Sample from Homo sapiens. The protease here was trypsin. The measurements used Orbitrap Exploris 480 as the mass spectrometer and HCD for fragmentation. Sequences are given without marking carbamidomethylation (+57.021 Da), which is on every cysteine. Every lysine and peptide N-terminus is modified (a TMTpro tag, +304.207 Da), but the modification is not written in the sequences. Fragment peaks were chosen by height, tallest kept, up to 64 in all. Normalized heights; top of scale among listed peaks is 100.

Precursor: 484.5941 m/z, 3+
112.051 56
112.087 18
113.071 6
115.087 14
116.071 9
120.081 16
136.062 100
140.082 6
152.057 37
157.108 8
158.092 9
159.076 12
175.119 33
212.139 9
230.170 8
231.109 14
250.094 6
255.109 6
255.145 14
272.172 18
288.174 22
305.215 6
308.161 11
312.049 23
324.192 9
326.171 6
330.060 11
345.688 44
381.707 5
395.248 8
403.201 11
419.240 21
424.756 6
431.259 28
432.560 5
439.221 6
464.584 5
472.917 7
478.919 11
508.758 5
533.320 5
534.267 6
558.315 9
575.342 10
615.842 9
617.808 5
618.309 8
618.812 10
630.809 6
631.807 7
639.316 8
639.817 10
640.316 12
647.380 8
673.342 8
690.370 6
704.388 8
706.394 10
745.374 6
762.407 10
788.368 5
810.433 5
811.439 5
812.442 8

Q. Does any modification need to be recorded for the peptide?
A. Modifications to report: none.

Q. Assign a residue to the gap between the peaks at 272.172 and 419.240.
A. Peak-to-peak difference 147.068; matches phenylalanine (F), residue mass 147.068.

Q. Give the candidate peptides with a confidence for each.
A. RADDDRFPR - 99%

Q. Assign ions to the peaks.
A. {"175.12": "y1", "272.17": "y2", "419.24": "y3", "575.34": "y4", "288.17": "y4 2+", "690.37": "y5", "345.69": "y5 2+", "403.20": "y6 2+", "647.38": "b3", "324.19": "b3 2+", "762.41": "b4", "381.71": "b4 2+", "439.22": "b5 2+", "157.11": "y1-H2O", "158.09": "y1-NH3", "255.15": "y2-NH3", "558.32": "y4-NH3", "673.34": "y5-NH3", "788.37": "y6-NH3", "745.37": "b4-NH3", "508.76": "b6-NH3 2+", "478.92": "parent-NH3 3+", "112.09": "imm. R-NH3", "120.08": "imm. F", "305.22": "whole tag"}

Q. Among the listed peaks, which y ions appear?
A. y1, y2, y3, y4, y5 and y6.